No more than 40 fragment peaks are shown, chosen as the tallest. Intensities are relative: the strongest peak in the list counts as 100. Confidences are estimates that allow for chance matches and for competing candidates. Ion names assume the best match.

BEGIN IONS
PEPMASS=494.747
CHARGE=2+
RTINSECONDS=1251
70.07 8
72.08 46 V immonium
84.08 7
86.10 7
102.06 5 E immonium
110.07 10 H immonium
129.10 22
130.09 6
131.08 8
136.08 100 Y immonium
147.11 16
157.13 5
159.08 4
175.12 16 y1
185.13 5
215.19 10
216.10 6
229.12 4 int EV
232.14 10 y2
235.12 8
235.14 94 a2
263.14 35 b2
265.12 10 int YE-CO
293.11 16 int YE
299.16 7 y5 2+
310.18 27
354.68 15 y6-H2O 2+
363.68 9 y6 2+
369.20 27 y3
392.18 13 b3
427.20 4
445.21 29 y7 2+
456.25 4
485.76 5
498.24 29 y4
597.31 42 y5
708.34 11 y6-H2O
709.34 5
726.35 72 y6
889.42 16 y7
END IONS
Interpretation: VYEVEHGR, 0.99
Explained intensity: 80%; Bond coverage: 7 of 7; Taxon: Ectocarpus siliculosus; Observed mass: 987.479 Da

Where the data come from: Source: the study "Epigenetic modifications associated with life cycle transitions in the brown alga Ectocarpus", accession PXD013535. This one is from Ectocarpus siliculosus. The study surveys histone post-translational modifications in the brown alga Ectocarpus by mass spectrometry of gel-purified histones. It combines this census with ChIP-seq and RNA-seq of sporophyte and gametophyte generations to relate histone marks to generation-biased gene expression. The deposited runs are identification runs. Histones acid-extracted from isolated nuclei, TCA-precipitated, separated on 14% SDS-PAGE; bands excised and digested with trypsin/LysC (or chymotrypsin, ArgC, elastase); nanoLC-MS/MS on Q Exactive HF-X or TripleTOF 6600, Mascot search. The sample: strain: Ec32; material: histones from isolated nuclei; extract: acid-extracted histones, SDS-PAGE gel band, protease digest. Protein cleavage by trypsin. Mass spectrometer: Q Exactive HF-X. Fragmentation method: HCD.